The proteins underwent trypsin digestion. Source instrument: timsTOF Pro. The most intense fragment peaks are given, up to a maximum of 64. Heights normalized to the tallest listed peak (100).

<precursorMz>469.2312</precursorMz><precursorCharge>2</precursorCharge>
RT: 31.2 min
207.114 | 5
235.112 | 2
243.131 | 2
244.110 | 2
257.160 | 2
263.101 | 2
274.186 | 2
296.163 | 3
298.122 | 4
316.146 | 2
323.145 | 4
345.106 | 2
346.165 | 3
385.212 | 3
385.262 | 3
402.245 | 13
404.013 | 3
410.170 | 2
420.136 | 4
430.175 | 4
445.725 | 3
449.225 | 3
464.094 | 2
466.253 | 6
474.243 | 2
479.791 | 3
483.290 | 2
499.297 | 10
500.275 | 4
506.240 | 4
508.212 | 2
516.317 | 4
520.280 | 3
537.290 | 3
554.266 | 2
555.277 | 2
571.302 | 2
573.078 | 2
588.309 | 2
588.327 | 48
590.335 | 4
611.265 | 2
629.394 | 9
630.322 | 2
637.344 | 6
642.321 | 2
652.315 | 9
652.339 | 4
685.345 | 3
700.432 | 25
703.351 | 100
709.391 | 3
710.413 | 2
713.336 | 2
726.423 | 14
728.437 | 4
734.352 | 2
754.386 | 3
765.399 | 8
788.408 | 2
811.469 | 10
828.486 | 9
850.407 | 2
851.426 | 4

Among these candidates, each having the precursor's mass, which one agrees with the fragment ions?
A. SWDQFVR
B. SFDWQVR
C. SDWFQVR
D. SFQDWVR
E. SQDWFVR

B (SFDWQVR). Matched ions (b and y): 2 for A, 6 for B, 3 for C, 4 for D and 2 for E.

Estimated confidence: almost certain
Fragment ions:
- 207.114: a2
- 235.112: b2
- 257.160: y2-NH3
- 263.101: int FD
- 274.186: y2
- 385.212: y3-NH3
- 402.245: y3
- 571.302: y4-NH3
- 588.327: y4
- 685.345: y5-H2O
- 703.351: y5
- 850.407: y6